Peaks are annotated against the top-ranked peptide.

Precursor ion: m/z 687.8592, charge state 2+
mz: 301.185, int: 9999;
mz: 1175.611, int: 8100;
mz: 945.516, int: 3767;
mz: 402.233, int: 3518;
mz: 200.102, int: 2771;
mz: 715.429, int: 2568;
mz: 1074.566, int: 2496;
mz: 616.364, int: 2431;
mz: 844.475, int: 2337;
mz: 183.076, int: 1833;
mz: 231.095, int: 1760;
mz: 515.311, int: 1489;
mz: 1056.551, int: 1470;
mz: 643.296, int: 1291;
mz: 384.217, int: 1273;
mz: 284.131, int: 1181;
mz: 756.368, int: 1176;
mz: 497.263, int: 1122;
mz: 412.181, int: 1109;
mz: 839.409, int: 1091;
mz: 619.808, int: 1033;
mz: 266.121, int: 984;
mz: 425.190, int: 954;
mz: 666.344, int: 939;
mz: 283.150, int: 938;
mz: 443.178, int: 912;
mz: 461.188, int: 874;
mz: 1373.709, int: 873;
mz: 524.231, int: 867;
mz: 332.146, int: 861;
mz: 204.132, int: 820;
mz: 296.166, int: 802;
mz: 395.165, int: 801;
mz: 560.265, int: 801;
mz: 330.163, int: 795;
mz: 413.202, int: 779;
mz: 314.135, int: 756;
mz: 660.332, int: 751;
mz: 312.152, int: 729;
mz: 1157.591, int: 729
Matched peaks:
* 204.132 = y2
* 301.185 = y3
* 402.233 = y4
* 515.311 = y5
* 616.364 = y6
* 715.429 = y7
* 844.475 = y8
* 945.516 = y9
* 1074.566 = y10
* 1175.611 = y11
* 200.102 = b2
* 384.217 = y4-H2O
* 1056.551 = y10-H2O
* 1157.591 = y11-H2O
* 183.076 = b2-NH3
* 412.181 = b4-H2O
* 231.095 = int(TE)
* 312.152 = int(TEV-H2O)
* 314.135 = int(TET-H2O)
* 330.163 = int(TEV)
* 332.146 = int(TET)
* 461.188 = int(TETE)
Call: AQTETEVTLTPGK [99%]
Chemical formula: C58H99N15O23; Calculated mass: 1373.7038 Da; Cleavages seen: 10 of 12; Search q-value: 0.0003; Neutral mass: 1373.704 Da

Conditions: The sample: organism: marine sediment microbial community; material: marine sediment proteome. Digest: trypsin. The instrument was TripleTOF 5600.